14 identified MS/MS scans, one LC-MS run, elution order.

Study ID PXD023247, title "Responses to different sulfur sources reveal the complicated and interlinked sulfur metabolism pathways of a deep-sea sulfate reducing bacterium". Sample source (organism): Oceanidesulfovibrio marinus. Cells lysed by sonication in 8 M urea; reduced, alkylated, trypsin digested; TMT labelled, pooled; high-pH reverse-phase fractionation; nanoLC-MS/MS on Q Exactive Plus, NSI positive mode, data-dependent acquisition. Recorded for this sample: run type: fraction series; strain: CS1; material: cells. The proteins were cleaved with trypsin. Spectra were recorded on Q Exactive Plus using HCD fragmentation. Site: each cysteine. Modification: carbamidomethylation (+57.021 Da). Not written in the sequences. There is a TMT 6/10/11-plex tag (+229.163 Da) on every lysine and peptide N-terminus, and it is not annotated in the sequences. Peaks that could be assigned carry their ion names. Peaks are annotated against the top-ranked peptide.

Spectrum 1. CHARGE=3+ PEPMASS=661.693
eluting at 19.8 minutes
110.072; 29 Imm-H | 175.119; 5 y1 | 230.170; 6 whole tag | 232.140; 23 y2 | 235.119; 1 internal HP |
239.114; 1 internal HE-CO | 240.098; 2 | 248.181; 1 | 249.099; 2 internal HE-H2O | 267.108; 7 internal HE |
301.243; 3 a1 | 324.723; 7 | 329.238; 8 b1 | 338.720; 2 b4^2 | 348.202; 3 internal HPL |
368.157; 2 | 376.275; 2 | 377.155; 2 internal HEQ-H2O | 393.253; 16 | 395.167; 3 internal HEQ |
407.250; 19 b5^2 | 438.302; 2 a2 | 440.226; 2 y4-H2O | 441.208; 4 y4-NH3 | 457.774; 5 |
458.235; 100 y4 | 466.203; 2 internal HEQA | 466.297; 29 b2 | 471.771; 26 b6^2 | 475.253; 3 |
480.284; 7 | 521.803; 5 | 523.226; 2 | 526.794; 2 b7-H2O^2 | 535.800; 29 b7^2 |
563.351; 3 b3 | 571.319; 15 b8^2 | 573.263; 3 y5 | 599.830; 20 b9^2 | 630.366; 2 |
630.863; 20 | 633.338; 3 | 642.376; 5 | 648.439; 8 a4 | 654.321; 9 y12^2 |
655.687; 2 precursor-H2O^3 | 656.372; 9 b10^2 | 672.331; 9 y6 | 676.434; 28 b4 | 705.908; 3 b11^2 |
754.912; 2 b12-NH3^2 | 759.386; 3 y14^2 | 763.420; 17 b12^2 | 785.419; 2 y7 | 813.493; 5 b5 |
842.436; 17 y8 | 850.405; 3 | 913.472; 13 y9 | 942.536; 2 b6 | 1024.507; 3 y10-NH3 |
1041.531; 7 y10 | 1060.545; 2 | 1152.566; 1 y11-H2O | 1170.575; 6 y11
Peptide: VHPLHEQAGIVDPEGR
ID confidence: firm
Other candidates: none found
Mods: only the fixed ones
Monoisotopic mass: 1982.0537 Da
Backbone bonds with an ion: 14 of 15
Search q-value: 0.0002
Observed mass: 1982.057 Da

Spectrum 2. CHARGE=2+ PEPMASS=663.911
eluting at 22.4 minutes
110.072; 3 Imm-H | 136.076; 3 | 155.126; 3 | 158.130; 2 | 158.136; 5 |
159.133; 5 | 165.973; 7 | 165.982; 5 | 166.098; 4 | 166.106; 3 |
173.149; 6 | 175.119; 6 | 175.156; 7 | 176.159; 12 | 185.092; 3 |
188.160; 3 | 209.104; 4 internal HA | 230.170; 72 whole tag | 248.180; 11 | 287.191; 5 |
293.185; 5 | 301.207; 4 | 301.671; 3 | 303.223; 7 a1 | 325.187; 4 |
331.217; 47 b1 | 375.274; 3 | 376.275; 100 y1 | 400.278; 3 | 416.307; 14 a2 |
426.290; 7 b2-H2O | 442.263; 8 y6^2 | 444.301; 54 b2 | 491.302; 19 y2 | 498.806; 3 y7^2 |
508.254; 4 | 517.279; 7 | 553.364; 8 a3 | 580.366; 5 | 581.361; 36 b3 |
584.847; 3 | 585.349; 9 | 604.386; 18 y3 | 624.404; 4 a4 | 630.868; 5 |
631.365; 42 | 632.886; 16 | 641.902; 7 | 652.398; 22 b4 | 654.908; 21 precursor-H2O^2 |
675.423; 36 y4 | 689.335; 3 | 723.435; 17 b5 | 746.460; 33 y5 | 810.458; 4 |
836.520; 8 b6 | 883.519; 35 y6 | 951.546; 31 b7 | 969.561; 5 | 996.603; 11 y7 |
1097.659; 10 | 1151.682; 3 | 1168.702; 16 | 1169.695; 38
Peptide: TIHAALDK
ID confidence: firm
Other candidates: none found
Mods: only the fixed ones
Monoisotopic mass: 1325.8073 Da
Backbone bonds with an ion: 7 of 7
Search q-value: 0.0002
Observed mass: 1325.807 Da

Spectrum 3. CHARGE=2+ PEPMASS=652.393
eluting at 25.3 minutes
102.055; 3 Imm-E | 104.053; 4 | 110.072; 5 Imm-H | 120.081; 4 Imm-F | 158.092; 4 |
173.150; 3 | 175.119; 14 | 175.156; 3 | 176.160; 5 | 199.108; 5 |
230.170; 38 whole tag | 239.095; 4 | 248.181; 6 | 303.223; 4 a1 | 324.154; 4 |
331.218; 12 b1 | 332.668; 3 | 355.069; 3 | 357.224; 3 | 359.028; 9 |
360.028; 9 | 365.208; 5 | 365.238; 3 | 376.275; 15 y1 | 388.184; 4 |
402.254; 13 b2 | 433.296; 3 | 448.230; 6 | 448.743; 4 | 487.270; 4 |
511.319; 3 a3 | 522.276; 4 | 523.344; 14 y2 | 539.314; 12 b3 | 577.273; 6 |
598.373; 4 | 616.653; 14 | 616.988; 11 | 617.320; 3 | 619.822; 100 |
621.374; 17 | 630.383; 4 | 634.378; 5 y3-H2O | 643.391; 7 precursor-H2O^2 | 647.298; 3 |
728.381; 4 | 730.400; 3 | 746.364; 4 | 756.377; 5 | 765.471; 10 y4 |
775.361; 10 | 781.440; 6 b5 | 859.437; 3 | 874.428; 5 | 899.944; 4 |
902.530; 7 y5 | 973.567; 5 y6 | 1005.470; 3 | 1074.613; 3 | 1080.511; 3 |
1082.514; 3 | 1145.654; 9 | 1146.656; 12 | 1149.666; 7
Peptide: TAHLEFK
ID confidence: firm
Other candidates: none found
Mods: only the fixed ones
Monoisotopic mass: 1302.7702 Da
Backbone bonds with an ion: 5 of 6
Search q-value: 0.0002
Observed mass: 1302.771 Da

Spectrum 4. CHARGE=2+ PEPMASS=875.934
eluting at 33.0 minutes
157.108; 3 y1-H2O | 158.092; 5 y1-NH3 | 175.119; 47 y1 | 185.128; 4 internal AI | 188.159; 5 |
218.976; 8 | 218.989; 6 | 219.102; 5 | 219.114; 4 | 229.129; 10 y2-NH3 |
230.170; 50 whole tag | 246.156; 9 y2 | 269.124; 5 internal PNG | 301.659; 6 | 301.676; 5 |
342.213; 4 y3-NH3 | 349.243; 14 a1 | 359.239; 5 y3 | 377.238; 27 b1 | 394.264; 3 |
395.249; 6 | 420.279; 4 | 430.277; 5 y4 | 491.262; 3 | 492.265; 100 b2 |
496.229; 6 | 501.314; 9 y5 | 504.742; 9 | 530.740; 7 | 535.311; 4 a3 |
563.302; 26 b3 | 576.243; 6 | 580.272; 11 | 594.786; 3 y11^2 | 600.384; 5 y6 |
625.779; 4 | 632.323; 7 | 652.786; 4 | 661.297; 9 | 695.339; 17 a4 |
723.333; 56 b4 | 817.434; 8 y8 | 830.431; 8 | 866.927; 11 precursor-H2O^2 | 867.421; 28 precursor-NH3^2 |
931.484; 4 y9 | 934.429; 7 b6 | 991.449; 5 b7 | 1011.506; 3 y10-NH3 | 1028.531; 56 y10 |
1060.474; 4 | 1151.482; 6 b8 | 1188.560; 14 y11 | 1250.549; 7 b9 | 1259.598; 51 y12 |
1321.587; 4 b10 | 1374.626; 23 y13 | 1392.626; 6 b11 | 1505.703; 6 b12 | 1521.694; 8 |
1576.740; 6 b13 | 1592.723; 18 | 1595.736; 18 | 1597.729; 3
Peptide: FDACPNGCVAAIAR
ID confidence: firm
Other candidates: none found
Mods: only the fixed ones
Monoisotopic mass: 1749.8494 Da
Backbone bonds with an ion: 13 of 13
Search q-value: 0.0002
Observed mass: 1749.853 Da

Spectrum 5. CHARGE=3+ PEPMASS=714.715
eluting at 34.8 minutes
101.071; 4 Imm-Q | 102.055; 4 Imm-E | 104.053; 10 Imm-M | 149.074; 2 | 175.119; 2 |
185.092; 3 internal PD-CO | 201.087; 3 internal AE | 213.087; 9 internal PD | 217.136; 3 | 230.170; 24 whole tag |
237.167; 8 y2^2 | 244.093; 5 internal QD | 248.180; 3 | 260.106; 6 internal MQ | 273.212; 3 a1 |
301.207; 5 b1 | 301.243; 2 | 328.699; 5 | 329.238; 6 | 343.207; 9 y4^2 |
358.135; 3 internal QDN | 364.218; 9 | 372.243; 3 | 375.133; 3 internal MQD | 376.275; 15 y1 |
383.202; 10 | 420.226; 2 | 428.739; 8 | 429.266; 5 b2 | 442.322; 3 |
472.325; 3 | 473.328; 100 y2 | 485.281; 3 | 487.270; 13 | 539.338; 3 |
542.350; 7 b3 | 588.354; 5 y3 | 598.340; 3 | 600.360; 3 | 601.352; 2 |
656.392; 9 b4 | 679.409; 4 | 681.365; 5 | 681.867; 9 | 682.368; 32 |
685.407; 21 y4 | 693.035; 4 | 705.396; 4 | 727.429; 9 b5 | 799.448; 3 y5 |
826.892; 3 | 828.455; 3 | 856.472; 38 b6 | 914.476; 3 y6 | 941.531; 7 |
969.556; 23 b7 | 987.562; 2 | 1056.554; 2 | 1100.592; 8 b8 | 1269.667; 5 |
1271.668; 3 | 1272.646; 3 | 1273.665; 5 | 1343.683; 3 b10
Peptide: AQLNAELMQDNPDPK
ID confidence: firm
Other candidates: none found
Mods: only the fixed ones
Monoisotopic mass: 2141.1192 Da
Backbone bonds with an ion: 14 of 14
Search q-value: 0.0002
Observed mass: 2141.123 Da

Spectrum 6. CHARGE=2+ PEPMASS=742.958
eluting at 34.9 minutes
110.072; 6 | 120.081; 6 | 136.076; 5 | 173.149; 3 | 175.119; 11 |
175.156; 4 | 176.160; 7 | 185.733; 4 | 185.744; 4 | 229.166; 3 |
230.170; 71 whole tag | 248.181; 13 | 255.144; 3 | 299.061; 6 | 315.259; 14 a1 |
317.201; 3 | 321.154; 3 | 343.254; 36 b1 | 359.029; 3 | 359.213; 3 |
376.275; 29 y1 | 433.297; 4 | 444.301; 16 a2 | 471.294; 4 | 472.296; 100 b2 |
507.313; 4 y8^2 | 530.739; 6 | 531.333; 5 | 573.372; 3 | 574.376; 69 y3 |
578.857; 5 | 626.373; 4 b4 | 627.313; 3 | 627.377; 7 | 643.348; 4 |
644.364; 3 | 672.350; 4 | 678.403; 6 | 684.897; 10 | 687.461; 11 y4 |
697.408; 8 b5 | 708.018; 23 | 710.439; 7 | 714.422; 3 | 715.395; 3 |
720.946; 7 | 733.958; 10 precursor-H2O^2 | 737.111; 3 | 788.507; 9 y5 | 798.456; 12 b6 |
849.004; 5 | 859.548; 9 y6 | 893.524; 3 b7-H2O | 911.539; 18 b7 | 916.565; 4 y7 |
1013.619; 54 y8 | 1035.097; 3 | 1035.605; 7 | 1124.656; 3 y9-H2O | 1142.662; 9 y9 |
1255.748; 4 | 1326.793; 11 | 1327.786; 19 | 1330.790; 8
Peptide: LEPGATLPTK
ID confidence: firm
Other candidates: none found
Mods: only the fixed ones
Monoisotopic mass: 1483.9016 Da
Backbone bonds with an ion: 8 of 9
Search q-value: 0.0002
Observed mass: 1483.901 Da

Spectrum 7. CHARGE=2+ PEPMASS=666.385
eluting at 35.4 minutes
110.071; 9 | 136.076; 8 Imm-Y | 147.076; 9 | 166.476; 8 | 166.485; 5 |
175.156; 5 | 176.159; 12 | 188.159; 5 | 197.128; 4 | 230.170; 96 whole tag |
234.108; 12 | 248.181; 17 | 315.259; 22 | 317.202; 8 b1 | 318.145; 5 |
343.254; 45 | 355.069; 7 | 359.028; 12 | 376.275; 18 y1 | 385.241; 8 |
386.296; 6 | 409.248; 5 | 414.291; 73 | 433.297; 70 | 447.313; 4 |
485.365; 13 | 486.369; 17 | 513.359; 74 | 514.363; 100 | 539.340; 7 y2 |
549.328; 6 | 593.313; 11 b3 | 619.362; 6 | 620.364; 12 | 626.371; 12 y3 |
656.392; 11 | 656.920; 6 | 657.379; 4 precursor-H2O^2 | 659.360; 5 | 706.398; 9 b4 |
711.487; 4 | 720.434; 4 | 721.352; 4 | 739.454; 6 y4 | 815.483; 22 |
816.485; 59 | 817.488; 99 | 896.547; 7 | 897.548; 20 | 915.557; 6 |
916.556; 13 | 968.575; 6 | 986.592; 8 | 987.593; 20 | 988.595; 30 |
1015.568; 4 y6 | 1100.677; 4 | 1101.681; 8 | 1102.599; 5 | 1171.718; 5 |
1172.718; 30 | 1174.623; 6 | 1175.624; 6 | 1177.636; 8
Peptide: SFEISYK
ID confidence: good
Other candidates: none found
Mods: only the fixed ones
Monoisotopic mass: 1330.7538 Da
Backbone bonds with an ion: 5 of 6
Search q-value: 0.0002
Observed mass: 1330.755 Da

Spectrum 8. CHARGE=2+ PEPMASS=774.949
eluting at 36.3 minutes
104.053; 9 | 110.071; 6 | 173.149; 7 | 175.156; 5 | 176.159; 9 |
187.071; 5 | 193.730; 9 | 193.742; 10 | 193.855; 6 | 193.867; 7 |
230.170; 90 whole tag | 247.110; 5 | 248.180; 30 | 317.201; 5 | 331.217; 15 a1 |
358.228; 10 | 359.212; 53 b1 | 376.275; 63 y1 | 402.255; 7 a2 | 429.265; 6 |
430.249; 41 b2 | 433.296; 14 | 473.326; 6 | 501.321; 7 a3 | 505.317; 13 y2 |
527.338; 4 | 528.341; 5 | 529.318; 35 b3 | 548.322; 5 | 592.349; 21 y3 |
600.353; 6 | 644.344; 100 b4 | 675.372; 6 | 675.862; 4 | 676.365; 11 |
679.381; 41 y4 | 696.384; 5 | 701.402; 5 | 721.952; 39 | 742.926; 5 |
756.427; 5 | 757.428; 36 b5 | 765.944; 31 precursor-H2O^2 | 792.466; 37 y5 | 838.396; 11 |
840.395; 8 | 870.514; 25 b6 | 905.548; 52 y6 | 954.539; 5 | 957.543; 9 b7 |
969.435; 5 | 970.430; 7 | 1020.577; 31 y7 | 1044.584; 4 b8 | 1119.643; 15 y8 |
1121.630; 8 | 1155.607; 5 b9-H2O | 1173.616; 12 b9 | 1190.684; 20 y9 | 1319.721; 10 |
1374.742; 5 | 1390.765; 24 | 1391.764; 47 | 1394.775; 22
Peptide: EAVDILSSEK
ID confidence: firm
Other candidates: none found
Mods: only the fixed ones
Monoisotopic mass: 1547.8812 Da
Backbone bonds with an ion: 9 of 9
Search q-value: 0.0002
Observed mass: 1547.883 Da

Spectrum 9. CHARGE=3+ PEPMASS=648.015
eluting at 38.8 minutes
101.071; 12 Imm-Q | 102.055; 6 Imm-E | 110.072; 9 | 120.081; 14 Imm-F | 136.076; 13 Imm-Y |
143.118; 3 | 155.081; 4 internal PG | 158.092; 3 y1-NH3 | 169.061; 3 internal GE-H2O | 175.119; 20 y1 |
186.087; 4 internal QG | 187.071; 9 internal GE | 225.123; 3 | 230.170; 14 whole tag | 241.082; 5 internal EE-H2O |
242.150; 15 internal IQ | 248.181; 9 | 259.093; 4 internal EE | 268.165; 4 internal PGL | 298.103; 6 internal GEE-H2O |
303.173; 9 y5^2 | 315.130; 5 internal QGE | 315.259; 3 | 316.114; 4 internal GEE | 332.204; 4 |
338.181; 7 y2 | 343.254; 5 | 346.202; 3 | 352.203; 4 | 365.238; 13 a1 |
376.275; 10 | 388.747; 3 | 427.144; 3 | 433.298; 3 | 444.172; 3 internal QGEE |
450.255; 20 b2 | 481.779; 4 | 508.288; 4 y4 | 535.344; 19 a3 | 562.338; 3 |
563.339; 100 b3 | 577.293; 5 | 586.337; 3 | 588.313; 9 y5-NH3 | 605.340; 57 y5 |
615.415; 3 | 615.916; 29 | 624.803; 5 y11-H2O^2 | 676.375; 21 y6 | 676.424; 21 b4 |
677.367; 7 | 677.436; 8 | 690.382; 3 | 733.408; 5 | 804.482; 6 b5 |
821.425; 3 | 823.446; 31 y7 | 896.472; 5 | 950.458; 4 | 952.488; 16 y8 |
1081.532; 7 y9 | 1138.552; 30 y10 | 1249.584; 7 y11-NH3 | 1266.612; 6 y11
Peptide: YGIIQGEEFAPGLYR
ID confidence: firm
Other candidates: none found
Mods: only the fixed ones
Monoisotopic mass: 1941.0199 Da
Backbone bonds with an ion: 12 of 14
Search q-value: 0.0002
Observed mass: 1941.023 Da
Likely co-fragmented peptide: VQEFYVEMLHQHR, charge 3, m/z 649.00; its peaks: y4 = 577.293; b3 = 586.337; y5 = 690.382; b4 = 733.408; y6 = 821.425; b5 = 896.472; y7 = 950.458

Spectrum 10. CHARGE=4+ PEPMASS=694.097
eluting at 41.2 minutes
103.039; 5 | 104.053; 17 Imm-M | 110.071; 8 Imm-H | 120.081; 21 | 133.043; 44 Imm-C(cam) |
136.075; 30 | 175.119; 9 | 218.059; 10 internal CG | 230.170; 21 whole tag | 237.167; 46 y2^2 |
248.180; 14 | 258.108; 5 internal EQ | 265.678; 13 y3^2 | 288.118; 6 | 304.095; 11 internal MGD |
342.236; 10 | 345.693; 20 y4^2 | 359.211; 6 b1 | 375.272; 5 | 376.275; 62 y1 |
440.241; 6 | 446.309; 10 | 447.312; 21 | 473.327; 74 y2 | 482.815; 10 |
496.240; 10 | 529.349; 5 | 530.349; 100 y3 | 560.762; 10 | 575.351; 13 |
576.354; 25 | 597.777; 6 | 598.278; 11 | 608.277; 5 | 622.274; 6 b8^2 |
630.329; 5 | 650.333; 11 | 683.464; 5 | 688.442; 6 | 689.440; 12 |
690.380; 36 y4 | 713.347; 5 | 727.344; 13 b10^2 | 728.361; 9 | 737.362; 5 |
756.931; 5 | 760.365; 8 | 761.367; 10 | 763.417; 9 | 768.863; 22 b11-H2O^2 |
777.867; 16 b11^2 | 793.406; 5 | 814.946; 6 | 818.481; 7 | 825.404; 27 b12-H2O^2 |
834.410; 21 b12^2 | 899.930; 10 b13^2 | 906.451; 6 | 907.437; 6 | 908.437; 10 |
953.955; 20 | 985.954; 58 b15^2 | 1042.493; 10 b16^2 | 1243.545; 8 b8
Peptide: EVEQEM(+15.99)DHPLTIMGDLCGPK
ID confidence: firm
Other candidates: none found
Mods: oxidation on M6
Monoisotopic mass: 2772.3538 Da
Backbone bonds with an ion: 11 of 19
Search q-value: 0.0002
Observed mass: 2772.359 Da

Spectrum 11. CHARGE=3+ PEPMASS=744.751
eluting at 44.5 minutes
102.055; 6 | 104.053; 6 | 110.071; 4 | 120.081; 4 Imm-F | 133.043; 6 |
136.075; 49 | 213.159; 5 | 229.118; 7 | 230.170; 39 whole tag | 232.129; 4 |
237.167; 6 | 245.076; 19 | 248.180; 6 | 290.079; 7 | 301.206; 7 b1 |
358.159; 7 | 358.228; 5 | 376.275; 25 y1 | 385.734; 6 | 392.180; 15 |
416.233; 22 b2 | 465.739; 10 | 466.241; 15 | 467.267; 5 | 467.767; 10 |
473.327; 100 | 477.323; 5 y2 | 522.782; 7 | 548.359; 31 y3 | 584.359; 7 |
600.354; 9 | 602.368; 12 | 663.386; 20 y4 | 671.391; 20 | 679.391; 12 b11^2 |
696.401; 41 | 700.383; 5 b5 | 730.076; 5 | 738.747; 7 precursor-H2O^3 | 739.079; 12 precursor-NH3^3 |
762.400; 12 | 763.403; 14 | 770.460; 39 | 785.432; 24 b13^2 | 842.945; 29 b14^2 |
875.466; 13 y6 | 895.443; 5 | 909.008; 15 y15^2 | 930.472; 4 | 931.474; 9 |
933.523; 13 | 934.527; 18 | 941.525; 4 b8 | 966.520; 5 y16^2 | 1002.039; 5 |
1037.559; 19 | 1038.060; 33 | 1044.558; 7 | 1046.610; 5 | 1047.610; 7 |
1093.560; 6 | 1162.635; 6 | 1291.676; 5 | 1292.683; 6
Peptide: ADVNAALGIFRPDDATK
ID confidence: firm
Other candidates: none found
Mods: only the fixed ones
Monoisotopic mass: 2231.2316 Da
Backbone bonds with an ion: 9 of 16
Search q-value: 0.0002
Observed mass: 2231.231 Da

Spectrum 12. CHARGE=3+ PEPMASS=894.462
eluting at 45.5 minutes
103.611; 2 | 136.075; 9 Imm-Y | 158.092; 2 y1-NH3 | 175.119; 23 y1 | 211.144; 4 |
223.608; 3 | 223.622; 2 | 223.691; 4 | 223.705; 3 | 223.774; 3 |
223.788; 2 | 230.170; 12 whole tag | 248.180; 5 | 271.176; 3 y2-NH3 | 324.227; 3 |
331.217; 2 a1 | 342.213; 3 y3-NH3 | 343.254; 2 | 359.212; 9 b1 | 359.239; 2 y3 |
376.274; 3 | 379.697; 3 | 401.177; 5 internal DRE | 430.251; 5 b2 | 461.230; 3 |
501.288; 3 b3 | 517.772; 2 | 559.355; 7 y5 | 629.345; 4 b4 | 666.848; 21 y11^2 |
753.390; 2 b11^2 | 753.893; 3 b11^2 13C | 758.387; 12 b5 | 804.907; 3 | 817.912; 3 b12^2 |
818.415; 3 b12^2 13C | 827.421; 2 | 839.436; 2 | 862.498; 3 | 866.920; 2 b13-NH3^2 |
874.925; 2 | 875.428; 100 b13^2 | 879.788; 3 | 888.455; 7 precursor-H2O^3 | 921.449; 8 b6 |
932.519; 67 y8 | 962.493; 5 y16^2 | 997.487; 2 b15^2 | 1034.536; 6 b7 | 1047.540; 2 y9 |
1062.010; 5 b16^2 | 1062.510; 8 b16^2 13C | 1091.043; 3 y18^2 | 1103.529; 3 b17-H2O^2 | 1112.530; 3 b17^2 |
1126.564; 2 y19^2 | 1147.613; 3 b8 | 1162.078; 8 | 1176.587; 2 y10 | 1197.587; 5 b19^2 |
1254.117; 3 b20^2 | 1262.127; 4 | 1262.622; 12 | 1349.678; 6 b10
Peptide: EAAQEYILSDREDPFETVALR
ID confidence: firm
Other candidates: none found
Mods: only the fixed ones
Monoisotopic mass: 2680.3547 Da
Backbone bonds with an ion: 18 of 20
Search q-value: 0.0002
Observed mass: 2680.364 Da

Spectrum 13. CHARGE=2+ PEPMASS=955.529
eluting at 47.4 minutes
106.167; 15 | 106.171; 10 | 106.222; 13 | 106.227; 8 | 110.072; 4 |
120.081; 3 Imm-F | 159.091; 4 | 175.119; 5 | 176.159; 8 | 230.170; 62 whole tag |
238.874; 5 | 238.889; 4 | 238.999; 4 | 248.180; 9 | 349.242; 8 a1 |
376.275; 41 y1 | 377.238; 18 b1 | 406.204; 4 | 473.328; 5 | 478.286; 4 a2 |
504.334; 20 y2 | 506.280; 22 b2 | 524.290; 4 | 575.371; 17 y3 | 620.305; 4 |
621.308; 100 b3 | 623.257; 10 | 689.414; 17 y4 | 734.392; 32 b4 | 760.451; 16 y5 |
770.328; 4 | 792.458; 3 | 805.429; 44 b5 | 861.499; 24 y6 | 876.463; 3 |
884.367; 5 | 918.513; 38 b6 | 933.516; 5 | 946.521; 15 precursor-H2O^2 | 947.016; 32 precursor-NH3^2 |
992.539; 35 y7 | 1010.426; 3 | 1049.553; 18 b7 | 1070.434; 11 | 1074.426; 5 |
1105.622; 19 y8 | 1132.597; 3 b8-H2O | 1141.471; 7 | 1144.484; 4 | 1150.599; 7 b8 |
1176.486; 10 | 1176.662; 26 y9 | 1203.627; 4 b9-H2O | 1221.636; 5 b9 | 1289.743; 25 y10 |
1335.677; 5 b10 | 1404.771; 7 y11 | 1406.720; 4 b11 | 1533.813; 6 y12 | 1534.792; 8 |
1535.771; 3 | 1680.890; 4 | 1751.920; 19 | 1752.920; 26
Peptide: FEDIAIMTANAQK
ID confidence: firm
Other candidates: none found
Mods: only the fixed ones
Monoisotopic mass: 1909.0385 Da
Backbone bonds with an ion: 12 of 12
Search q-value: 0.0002
Observed mass: 1909.043 Da

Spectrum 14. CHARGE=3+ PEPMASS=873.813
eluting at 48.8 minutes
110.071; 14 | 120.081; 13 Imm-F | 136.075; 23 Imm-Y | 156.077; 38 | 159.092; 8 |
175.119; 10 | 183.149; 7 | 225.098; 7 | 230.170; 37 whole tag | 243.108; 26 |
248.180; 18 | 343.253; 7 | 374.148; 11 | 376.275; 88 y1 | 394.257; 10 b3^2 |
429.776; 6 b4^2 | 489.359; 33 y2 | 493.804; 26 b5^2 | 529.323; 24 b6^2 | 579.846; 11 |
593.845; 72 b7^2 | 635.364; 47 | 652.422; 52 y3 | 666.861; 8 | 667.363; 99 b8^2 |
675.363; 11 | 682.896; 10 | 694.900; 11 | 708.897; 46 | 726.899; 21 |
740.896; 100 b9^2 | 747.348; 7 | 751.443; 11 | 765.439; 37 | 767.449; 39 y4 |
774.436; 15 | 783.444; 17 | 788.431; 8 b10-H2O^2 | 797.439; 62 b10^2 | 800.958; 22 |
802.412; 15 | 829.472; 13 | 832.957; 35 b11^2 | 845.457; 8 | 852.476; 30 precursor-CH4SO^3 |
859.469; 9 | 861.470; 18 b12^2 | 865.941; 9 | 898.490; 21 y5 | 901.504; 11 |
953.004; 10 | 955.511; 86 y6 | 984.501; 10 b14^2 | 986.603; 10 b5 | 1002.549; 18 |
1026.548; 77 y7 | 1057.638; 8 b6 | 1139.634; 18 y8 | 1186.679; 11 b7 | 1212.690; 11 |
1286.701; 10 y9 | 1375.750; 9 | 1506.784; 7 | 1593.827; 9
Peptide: KAEAQAEM(+15.99)FLAGMDYIK
ID confidence: firm
Other candidates: none found
Mods: oxidation on M8
Monoisotopic mass: 2618.4057 Da
Backbone bonds with an ion: 14 of 16
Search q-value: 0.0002
Observed mass: 2618.417 Da